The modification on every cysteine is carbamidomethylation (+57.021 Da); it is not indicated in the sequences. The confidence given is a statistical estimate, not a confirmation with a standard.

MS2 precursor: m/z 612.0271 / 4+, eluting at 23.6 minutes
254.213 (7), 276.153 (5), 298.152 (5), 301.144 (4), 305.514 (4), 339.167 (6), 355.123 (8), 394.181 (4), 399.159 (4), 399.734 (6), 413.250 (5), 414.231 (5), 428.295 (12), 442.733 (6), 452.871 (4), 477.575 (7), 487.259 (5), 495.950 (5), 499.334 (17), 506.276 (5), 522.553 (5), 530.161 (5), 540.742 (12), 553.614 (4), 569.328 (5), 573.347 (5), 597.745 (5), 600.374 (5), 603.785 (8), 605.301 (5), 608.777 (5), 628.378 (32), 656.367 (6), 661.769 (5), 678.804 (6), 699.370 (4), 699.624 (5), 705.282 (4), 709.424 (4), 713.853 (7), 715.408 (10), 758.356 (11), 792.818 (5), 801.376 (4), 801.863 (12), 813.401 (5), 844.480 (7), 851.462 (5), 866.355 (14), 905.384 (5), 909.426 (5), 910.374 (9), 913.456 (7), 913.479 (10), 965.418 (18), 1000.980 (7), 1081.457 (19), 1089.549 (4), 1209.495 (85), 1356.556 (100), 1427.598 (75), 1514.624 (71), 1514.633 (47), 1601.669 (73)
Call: SKVLAESESSAFEDQCGRCER, secure, 99%
Mods: only the fixed ones
Calculated mass: 2444.0696 Da
Precursor error: +3.9 ppm
Explained intensity: 60%
Bond coverage: 11 of 20
Assigned peaks:
254.213 7 ?
276.153 5 ?
298.152 5 ?
301.144 4 ?
305.514 4 ?
339.167 6 y5²⁺
355.123 8 ?
394.181 4 ?
399.159 4 ?
399.734 6 ?
413.250 5 ?
414.231 5 ?
428.295 12 b4
442.733 6 ?
452.871 4 ?
477.575 7 ?
487.259 5 ?
495.950 5 ?
499.334 17 b5
506.276 5 ?
522.553 5 ?
530.161 5 ?
540.742 12 ?
553.614 4 ?
569.328 5 ?
573.347 5 ?
597.745 5 ?
600.374 5 ?
603.785 8 ?
605.301 5 ?
608.777 5 ?
628.378 32 b6
656.367 6 ?
661.769 5 ?
678.804 6 ?
699.370 4 ?
699.624 5 ?
705.282 4 ?
709.424 4 ?
713.853 7 ?
715.408 10 b7
758.356 11 ?
792.818 5 y13-NH3²⁺
801.376 4 ?
801.863 12 ?
813.401 5 ?
844.480 7 ?
851.462 5 ?
866.355 14 ?
905.384 5 ?
909.426 5 ?
910.374 9 ?
913.456 7 ?
913.479 10 b9-H2O
965.418 18 y7
1000.980 7 ?
1081.457 19 ?
1089.549 4 b11
1209.495 85 y9
1356.556 100 y10
1427.598 75 y11
1514.624 71 y12
1514.633 47 ?
1601.669 73 y13

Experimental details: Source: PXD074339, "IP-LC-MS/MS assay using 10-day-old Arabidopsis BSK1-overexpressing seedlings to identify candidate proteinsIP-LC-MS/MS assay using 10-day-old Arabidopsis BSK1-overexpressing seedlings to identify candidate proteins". The sample was obtained from Arabidopsis thaliana. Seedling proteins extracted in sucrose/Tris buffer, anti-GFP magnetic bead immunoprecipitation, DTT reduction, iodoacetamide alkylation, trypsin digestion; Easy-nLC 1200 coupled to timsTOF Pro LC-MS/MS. Sample details: material: seedlings; time: 10 days; extract: anti-GFP immunoprecipitation. Protease: trypsin. Data were collected with CID fragmentation on timsTOF Pro.